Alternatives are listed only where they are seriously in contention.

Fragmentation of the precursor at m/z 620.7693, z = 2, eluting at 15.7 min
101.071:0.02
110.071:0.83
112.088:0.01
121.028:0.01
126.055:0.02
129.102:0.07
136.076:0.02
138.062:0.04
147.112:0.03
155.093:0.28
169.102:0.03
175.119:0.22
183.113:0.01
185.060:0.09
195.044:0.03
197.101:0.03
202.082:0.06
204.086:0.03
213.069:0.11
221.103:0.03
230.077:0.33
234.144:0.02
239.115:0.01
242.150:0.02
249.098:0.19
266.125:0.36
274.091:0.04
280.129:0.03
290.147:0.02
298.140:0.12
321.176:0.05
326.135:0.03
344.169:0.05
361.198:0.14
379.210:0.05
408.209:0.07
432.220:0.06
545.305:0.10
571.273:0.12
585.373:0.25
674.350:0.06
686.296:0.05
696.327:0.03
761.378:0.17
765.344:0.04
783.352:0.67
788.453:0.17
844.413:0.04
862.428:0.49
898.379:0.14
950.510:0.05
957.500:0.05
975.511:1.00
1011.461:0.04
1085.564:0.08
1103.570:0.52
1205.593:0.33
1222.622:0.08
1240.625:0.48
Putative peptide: DNLDPDYSSSK 99%
PTMs: none | Monoisotopic mass: 1239.5255 Da | Share of listed intensity explained: 20% | Bond coverage: 9 of 10 | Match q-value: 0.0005 | Protein match: Vitellogenin-like (AOXY_G13922, A0AAD8G1Q3) | Location: 18-28 | Measured neutral mass: 1239.524 Da | Stretches of unproven order: D1-N2
Annotated peaks: y1 (147.11) | y2 (234.14) | y3 (321.18) | y4 (408.21) | y5 (571.27) | y6 (686.30) | y7 (783.35) | y8 (898.38) | y9 (1011.46) | b2 (230.08) | y1-18 (129.10) | y7-18 (765.34) | b3-17 (326.14) | a2 (202.08) | Y immonium (136.08)

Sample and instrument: The sample was obtained from Acipenser baerii. Comparative proteomic study of eggs and ovarian fluid collected from the same five hormonally stimulated Siberian sturgeon females in the spawning season. The aim was to characterise the protein composition of both materials and identify differentially abundant proteins and their functions. Proteins were digested with trypsin. The instrument in this experiment was Orbitrap Exploris 480.